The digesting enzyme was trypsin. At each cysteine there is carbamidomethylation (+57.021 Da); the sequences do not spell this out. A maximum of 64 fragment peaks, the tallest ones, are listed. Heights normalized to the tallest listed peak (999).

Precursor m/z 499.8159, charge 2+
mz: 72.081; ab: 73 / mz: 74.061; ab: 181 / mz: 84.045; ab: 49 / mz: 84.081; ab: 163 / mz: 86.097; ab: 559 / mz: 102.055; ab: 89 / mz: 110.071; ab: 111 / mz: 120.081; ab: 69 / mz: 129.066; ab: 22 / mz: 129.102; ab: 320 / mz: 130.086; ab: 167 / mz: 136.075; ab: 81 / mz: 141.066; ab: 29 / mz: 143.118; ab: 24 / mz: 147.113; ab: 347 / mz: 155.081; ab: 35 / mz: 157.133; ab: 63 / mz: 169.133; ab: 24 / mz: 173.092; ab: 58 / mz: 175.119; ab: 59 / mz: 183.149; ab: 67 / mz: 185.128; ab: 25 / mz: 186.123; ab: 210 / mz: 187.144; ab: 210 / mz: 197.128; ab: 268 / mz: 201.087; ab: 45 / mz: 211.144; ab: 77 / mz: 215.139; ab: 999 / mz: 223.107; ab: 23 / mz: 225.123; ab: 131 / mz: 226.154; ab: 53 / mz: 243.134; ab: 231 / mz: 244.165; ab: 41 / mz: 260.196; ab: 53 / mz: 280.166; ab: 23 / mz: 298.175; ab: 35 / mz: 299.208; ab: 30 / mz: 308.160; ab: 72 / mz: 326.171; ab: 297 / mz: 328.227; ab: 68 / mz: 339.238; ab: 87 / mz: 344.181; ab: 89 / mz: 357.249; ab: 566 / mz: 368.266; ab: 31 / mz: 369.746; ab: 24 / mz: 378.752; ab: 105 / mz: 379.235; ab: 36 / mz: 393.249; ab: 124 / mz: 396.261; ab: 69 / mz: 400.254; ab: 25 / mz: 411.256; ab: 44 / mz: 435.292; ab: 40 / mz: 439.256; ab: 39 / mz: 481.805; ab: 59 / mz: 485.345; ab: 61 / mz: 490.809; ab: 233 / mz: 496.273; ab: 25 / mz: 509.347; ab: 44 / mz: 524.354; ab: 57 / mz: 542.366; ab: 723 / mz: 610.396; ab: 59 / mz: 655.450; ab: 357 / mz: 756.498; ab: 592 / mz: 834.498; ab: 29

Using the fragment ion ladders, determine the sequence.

At charge 2+, a precursor m/z of 499.8159 gives a neutral mass of 997.617 Da.

y series, reading in from the C-terminus, initial value water plus a proton (19.018):
y1 147.113: +128.095 = K
y2 260.196: +113.083 = L/I
y3 357.249: +97.053 = P
y4 485.345: +128.096 = K
y5 542.366: +57.021 = G
y6 655.450: +113.084 = L/I
y7 756.498: +101.048 = T
Gap between the last y ion and the whole peptide (MH+): 242.13 = perhaps E + L/I, or K + N (order unknown)

The b-ion series, read from the N-terminus, with a start of 1.007 (one proton):
b2 243.134: +242.127 = perhaps E + L/I, or K + N (order unknown)
b3 344.181: +101.047 = T

That gives {242.127}TLGKPLK; these steps do not settle the rest. Mass does not tell L from I, so L stands for either.

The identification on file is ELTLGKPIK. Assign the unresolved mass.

242.127 = EL (calculated 242.127)
Calculated mass 997.617 Da; observed 997.617 Da.

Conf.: 99%
Ion assignments:
m/z 215.139: a2
m/z 542.366: y5
m/z 756.498: y7
m/z 357.249: y3
m/z 86.097: Imm-L/I
m/z 655.450: y6
m/z 147.113: y1
m/z 129.102: y1-H2O
m/z 326.171: b3-H2O
m/z 490.809: parent-H2O 2+
m/z 243.134: b2
m/z 186.123: internal-GK
m/z 74.061: Imm-T
m/z 130.086: y1-NH3
m/z 84.081: Imm-K-NH3
m/z 225.123: b2-H2O
m/z 378.752: y7 2+
m/z 102.055: a1
m/z 344.181: b3
m/z 339.238: y3-H2O
m/z 211.144: internal-PI
m/z 396.261: internal-LGKP
m/z 328.227: y6 2+
m/z 183.149: internal-PI-CO
m/z 485.345: y4
m/z 260.196: y2
m/z 226.154: internal-KP
m/z 84.045: Imm-E-H2O
m/z 435.292: y8 2+
m/z 439.256: b4-H2O
m/z 299.208: internal-LGK
m/z 496.273: b5-H2O
m/z 400.254: internal-TLGK
m/z 369.746: y7-H2O 2+